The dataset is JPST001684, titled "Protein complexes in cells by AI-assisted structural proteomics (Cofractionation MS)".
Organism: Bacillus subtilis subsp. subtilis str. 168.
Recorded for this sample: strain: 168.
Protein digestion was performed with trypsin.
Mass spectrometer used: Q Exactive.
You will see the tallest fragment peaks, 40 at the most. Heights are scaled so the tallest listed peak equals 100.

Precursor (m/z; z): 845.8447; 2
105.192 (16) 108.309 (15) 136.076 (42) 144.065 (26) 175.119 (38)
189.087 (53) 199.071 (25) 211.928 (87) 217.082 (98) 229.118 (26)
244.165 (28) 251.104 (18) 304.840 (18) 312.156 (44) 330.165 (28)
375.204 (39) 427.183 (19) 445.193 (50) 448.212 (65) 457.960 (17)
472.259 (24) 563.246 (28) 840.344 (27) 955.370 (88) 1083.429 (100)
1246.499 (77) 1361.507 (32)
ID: DTIDYQDNYDGSER, confident, 99%
Mods: none
Elemental formula: C69H99N19O31
Calculated mass: 1689.6754 Da
Precursor error: -0.3 ppm
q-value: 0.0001
Protein: DNA gyrase subunit A (gyrA, P05653)
Location: 142-155
Species: Bacillus subtilis
Measured neutral mass: 1689.675 Da
Residues whose order the peaks leave open: D1-T2, N8-Y9, G11-E13
Peaks accounted for:
175.119: y1+
448.212: y4+
563.246: y5+
840.344: y7+
955.370: y8+
1083.429: y9+
1246.499: y10+
1361.507: y11+
217.082: b2+
330.165: b3+
445.193: b4+
199.071: b2-H2O+
312.156: b3-H2O+
427.183: b4-H2O+
189.087: a2+
229.118: int ID
136.076: imm(Y)